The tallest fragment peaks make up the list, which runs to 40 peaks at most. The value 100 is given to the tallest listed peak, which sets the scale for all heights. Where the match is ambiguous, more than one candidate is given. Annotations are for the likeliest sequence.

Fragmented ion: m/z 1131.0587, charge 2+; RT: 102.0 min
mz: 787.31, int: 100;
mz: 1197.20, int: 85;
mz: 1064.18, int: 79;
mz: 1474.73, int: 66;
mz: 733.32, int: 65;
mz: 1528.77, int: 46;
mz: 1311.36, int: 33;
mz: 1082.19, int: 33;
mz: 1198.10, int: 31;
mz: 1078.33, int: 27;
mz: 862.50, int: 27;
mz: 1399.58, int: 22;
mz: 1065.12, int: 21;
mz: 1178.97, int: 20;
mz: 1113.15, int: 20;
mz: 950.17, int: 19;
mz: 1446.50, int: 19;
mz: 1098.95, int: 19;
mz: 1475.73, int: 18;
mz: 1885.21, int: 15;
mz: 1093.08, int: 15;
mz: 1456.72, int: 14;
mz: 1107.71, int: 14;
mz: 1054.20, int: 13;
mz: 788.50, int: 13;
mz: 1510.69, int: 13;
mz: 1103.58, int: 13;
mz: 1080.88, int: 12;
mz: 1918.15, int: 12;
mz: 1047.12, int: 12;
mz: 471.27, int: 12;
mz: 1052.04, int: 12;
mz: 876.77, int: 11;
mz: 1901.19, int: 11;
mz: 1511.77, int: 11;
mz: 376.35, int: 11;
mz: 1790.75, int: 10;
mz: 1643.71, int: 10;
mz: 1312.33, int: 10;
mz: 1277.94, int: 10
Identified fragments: 376.35 y1 +K[TMT6plex]; 787.31 y5; 950.17 y6 +Y; 1064.18 y7 +N; 1399.58 y10 +GYD; 1528.77 y11 +E; 1643.71 y12 +D; 1790.75 y13 +F; 471.27 b2 +[TMT6plex]-IQ; 733.32 b4 +FD; 862.50 b5 +E; 1082.19 b7 +GY; 1197.20 b8 +D; 1311.36 b9 +N; 1474.73 b10 +Y; 1510.69 y11-H2O; 1456.72 b10-H2O; 1446.50 a10; 788.50 y5 isotope; 1065.12 y7 isotope; 1198.10 b8 isotope; 1312.33 b9 isotope; 1475.73 b10 isotope; 1511.77 y11-H2O isotope
Proposed sequence: [TMT6plex]-IQFDEGYDNYPGQEK[TMT6plex] [confident]
Mass error: -1.1 ppm
Intensity explained: 77%
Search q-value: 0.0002
From protein: Small ribosomal subunit protein mS31 (MRPS31, Q92665)
Protein positions: 226-240
Stretches of unproven order: I1-Q2, G6-Y7, P11-E14

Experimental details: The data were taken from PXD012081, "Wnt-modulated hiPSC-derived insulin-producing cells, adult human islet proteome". Sample origin: Homo sapiens. Sample conditions: run type: fraction series; material: hiPSC-derived pancreatic endocrine cells and adult pancreatic islets (mixed in TMT pool); extract: basic pH reversed-phase peptide fraction. Protease for the digest: trypsin. How were the spectra acquired? On Orbitrap Fusion, using CID. Fragment tolerance: 0.5 m/z.